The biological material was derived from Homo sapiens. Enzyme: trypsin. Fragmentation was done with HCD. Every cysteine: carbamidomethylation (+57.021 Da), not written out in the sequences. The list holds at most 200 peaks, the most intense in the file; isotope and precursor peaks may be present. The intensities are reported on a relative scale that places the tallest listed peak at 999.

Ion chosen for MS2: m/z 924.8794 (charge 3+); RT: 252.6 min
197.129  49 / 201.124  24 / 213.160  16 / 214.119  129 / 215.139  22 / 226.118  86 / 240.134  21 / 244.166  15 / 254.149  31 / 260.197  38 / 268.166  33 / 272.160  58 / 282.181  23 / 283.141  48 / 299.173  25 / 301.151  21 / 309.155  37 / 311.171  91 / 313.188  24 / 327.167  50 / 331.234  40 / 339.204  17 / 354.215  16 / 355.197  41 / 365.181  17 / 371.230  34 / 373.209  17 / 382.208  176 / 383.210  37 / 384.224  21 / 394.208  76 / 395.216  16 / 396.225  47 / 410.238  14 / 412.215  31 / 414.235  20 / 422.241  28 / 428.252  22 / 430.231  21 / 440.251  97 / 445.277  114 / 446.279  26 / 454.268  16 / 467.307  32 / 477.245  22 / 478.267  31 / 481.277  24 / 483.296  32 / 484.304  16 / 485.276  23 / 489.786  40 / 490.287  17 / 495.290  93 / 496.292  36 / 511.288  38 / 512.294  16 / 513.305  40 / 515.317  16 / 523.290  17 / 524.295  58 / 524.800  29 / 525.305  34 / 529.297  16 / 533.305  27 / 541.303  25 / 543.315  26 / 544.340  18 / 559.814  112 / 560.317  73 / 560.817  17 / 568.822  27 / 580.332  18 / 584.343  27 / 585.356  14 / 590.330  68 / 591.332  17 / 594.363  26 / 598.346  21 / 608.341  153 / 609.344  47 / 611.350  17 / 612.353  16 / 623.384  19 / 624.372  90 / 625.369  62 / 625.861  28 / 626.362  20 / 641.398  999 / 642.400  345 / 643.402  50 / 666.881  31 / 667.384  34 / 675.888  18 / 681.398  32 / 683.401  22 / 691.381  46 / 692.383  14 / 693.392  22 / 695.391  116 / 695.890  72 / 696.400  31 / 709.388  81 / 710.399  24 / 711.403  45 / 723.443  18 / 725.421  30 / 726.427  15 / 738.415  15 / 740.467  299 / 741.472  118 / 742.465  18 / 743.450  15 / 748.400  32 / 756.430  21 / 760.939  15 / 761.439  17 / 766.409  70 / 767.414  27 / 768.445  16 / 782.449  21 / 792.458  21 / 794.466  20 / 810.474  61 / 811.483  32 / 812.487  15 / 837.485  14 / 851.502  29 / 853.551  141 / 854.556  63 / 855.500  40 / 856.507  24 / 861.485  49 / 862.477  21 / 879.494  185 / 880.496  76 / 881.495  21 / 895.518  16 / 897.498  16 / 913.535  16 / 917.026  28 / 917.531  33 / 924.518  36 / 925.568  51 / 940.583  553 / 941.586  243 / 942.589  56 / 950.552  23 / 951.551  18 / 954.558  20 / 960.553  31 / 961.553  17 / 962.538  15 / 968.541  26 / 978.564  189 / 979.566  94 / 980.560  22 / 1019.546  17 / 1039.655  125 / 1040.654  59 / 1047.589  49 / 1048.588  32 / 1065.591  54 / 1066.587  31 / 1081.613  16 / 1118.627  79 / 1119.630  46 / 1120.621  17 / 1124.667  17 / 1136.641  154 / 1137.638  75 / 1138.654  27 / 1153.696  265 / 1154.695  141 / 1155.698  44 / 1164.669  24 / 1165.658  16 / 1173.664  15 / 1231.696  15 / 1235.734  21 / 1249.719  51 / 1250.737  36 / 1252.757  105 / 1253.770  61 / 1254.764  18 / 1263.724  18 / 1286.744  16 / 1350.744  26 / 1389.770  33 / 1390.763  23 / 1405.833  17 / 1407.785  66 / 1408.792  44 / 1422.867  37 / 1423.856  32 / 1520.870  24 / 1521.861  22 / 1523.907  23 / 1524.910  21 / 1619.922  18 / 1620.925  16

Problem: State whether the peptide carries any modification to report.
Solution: No modifications to list.

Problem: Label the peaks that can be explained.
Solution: y2 +LK 260.197 | y3 +A 331.234 | y4 +N 445.277 | y5 +V 544.340 | y6 +P 641.398 | y7 +V 740.467 | y8 +L 853.551 | y9 +S 940.583 | y10 +V 1039.655 | y11 +N 1153.696 | y12 +V 1252.757 | y14 +GL 1422.867 | y15 +T 1523.907 | b4 394.208 | b6 +TL 608.341 | b7 +T 709.388 | b8 +G 766.409 | b9 +L 879.494 | b10 +V 978.564 | b11 +S 1065.591 | b12 +A 1136.641 | b13 +L 1249.719 | b15 +TG 1407.785 | b16 +L 1520.870 | y4-NH3 428.252 | y6-NH3 624.372 | y7-NH3 723.443 | y12-NH3 1235.734 | y14-NH3 1405.833 | b5-H2O 477.245 | b6-H2O 590.330 | b7-H2O 691.381 | b8-H2O 748.400 | b9-H2O 861.485 | b10-H2O 960.553 | b11-H2O 1047.589 | b12-H2O 1118.627 | b13-H2O 1231.696 | b15-H2O 1389.770 | a7 681.398 | a8 738.415 | a9 851.502 | int(VP) 197.129 | int(SL) 201.124 | int(LV) 213.160 | int(VN) 214.119 | int(TL) 215.139 | int(PQ) 226.118 | int(LTG-H2O) 254.149 | int(LTG) 272.160 | int(NVS-H2O) 283.141 | int(NAL) 299.173 | int(NVS) 301.151 | int(PQT-H2O) 309.155 | int(PVN) 311.171 | int(VNV) 313.188 | int(PQT) 327.167 | int(TGLV) 371.230 | int(TLTG) 373.209 | int(PVNA) 382.208 | int(GLVN) 384.224 | int(VPVN) 410.238 | int(NVSL) 414.235 | int(PQTL) 440.251 | int(PVNAL) 495.290 | int(PVNA) isotope 383.210 | y4 isotope 446.279 | int(PVNAL) isotope 496.292 | b6-H2O isotope 591.332 | b6 isotope 609.344 | y6 isotope 642.400 | y6 2nd isotope 643.402 | b7-H2O isotope 692.383 | y7 isotope 741.472 | b8 isotope 767.414 | y8 isotope 854.556 | b9 isotope 880.496 | b9 2nd isotope 881.495 | y9 isotope 941.586 | y9 2nd isotope 942.589 | b10-H2O isotope 961.553 | b10 isotope 979.566 | y10 isotope 1040.654 | b11-H2O isotope 1048.588 | b11 isotope 1066.587 | b12-H2O isotope 1119.630 | b12 isotope 1137.638 | y11 isotope 1154.695 | y11 2nd isotope 1155.698 | y12 isotope 1253.770 | y12 2nd isotope 1254.764 | b15-H2O isotope 1390.763 | b15 isotope 1408.792 | b16 isotope 1521.861 | y15 isotope 1524.910

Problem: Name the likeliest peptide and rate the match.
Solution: PAPQTLTGLVSALTGLVNVSLVPVNALK (99%)

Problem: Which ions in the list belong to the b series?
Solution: b4, b6, b7, b8, b9, b10, b11, b12, b13, b15 and b16.

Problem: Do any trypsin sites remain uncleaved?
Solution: There are none.